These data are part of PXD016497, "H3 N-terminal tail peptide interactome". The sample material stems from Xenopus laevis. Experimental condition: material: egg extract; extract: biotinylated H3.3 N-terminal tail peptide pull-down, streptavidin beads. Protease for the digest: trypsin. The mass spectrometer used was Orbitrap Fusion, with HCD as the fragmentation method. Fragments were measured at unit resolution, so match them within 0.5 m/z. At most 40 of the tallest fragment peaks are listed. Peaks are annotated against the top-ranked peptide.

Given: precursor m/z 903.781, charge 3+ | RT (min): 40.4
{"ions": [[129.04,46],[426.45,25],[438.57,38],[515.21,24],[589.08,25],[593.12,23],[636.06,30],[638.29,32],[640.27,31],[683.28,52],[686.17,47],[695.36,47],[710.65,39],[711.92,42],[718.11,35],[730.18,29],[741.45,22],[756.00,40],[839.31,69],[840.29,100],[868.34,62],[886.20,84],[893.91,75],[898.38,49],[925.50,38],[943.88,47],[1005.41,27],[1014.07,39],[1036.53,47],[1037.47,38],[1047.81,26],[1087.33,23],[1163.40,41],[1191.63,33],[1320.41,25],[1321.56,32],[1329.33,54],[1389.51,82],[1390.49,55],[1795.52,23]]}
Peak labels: 710.65 = y5 | 1036.53 = y8 +PND | 1389.51 = y11 +PQQ | 695.36 = y11^2 | 1014.07 = y17^2 | 515.21 = b4 | 683.28 = b6 +PA | 1005.41 = b9 +PPQ | 1320.41 = b12 +DTV | 886.20 = b16^2 | 129.04 = y1-18 | 1037.47 = y8 M+1 | 1390.49 = y11 M+1
Proposed sequence: KEQEPAPPQDTVPQQPNDYLMRK
Confidence: 90%
Could also be: -
Modifications: none | Chemical formula: C117H185N33O39S | Calculated mass: 2708.3228 Da | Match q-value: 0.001 | Measured neutral mass: 2708.321 Da